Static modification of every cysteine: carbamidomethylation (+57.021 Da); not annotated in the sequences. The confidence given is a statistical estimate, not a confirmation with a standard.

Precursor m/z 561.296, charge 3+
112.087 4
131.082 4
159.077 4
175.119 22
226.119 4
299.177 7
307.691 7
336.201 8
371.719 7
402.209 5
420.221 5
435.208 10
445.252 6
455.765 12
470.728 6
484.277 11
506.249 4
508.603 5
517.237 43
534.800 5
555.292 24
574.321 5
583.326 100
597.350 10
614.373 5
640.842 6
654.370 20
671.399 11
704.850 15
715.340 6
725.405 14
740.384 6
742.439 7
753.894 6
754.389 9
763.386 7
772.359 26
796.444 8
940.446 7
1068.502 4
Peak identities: {"y1 +R": 175.12, "y5": 614.37, "y5^2": 307.69, "y6 +G": 671.40, "y6^2": 336.20, "y7 +A": 742.44, "y7^2": 371.72, "y9^2 +PA": 455.77, "y10^2 +G": 484.28, "y11^2 +T": 534.80, "y12^2 +P": 583.33, "y13^2 +D": 640.84, "y15^3 +SR": 508.60, "b2 +AS": 159.08, "b4 +SR": 402.21, "b5 +D": 517.24, "b7 +PT": 715.34, "b8 +G": 772.36, "b9^2 +P": 435.21, "b10 +A": 940.45, "b10^2": 470.73, "b11^2 +A": 506.25, "b12 +G": 1068.50, "b15^2 +PSR": 704.85, "b16^2 +V": 754.39, "y5-NH3": 597.35, "y5-NH3^2": 299.18, "y6-NH3": 654.37, "y7-NH3": 725.41, "y8-NH3": 796.44, "y12-H2O^2": 574.32, "y15-NH3^2": 753.89, "a2": 131.08, "p-H2O^3": 555.29, "int(GPA)": 226.12, "immonium R-NH3": 112.09}
Call: ASSRDPTGPAAGPSRVR
Confidence: very strong, 99%
Alternatives: none found
PTMs: none
Formula: C68H116N26O24
Calculated monoisotopic mass: 1680.8656 Da
Explained intensity: 95%
Backbone bonds with an ion: 12 of 16
Protein: Ferritin, mitochondrial (FTMT, Q8N4E7)
Order taken from the database: A1-S2, S3-R4, P13-R15

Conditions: Sample origin: Homo sapiens. Experimental condition: material: ejaculated spermatozoa. Fragmentation = HCD.